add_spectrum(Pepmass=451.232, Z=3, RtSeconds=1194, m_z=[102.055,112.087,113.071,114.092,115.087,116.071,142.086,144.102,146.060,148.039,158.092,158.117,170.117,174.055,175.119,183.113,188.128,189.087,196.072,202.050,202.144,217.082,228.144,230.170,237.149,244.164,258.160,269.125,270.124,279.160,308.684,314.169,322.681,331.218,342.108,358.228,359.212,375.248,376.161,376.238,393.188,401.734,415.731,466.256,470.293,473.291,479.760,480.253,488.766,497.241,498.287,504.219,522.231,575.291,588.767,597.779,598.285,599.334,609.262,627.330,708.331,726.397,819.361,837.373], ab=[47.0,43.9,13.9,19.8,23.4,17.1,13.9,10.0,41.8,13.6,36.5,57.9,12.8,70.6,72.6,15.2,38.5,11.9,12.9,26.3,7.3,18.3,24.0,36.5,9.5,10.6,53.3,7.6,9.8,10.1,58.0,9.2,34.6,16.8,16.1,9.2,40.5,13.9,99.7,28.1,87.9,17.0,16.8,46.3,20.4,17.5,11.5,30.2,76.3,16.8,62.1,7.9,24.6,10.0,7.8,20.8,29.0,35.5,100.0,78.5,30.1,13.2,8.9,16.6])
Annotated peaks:
mz,ion
102.055,E immonium
112.087,R-NH3 immonium
158.092,y1-NH3
175.119,y1
189.087,internal SE-CO
217.082,internal SE
230.170,whole tag
258.160,b2^2
314.169,b3-NH3^2
322.681,b3^2
331.218,a1
359.212,b1
376.161,y2-NH3
393.188,y2
415.731,b5^2
480.253,b6^2
497.241,y7^2
498.287,b2-NH3
504.219,y3-H2O
522.231,y3
609.262,y4
627.330,b3-NH3
708.331,y5
726.397,b4-NH3
819.361,y6-H2O
837.373,y6
Proposed peptides:
#1 [TMT6plex]-EREVSEW[Dioxidation]R, 90%
Mods: a TMT 6/10/11-plex tag on the N-terminus and dioxidation on W7
Formula: C54[13C]4H91N16[15N]O20
Backbone bonds with an ion: 7 of 7
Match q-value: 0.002
Protein match: Transforming acidic coiled-coil-containing protein 2 (Tacc2, Q9JJG0)
Species: Mus musculus
Precursor neutral mass: 1350.674 Da
Order not shown by the fragments: none

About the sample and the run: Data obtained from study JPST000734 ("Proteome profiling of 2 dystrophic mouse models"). The biological material was derived from Mus musculus. Recorded for this sample: strain: C57BL/6 background; material: tibialis anterior muscle; health: mixed: healthy and Duchenne muscular dystrophy models; multiplexed genotypes: wild type, mdx, mdx52 (3 mice each); fraction: IEF fraction 63. The protease used was trypsin. Instrument used: Q Exactive. Fragmentation used: HCD.